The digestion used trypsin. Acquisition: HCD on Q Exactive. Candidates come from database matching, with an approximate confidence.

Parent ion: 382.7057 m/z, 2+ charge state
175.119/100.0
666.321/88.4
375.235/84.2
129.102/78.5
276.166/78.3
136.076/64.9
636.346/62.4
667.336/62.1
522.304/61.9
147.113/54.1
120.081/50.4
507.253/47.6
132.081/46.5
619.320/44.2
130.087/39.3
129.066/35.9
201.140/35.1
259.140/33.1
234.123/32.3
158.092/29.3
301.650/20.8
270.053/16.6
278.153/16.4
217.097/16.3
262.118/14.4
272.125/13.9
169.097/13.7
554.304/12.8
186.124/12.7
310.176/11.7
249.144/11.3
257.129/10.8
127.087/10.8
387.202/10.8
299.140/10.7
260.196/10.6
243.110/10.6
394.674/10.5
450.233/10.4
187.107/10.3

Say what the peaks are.
175.12 → y1 +R
276.17 → y2 +T
375.24 → y3 +V
522.30 → y4 +F
636.35 → y5 +N
129.07 → b2 +GA
243.11 → b3 +N
158.09 → y1-NH3
259.14 → y2-NH3
619.32 → y5-NH3
234.12 → int NF-CO
262.12 → int NF
120.08 → immonium F

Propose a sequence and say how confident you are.
GANFVTR (0.99)

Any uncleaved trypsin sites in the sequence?
Zero missed sites.

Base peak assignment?
The peak at m/z 175.119 is y1: the last residue (R), charge 1+.

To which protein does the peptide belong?
GDP-mannose 4,6 dehydratase (Gmds, Q8K0C9), residues 215 to 221.

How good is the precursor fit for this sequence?
The calculated m/z equals 382.7061; accordingly, the error equals -1.1 ppm.